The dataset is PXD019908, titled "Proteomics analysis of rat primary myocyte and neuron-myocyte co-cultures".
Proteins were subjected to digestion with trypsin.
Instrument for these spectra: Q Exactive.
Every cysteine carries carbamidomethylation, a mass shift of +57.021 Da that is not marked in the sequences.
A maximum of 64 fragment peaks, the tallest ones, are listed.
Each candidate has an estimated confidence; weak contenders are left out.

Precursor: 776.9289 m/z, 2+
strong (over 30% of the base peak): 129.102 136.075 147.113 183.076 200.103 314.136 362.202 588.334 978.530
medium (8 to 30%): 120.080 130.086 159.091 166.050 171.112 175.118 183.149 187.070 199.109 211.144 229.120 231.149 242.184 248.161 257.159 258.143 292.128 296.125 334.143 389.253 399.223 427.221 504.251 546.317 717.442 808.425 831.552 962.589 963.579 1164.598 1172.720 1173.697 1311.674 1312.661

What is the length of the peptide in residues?
The peptide is 13 residues long.

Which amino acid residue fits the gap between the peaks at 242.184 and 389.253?
Observed 147.069, residue mass 147.068, matched to phenylalanine (F).

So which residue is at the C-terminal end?
Lysine, K.

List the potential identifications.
{"KLFWGIFDALSQK": 0.99}

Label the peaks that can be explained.
y1+ at 147.113 | y3+ at 362.202 | y5+ at 546.317 | y7+ at 808.425 | y9+ at 978.530 | y10+ at 1164.598 | y11+ at 1311.674 | b2+ at 242.184 | b3+ at 389.253 | y1-H2O+ at 129.102 | y1-NH3+ at 130.086 | y2-H2O+ at 257.159 | y2-NH3+ at 258.143 | imm(F) at 120.080 | imm(W) at 159.091

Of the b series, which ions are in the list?
b2 and b3.

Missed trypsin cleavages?
Yes, 1; the enzyme did not cut after K1.

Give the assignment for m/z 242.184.
The peak at m/z 242.184 is the ion b2+, which here means the first 2 residues (KL), charge 1+.

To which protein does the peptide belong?
Ryanodine receptor 2 (Ryr2, B0LPN4), residues 2635 to 2647.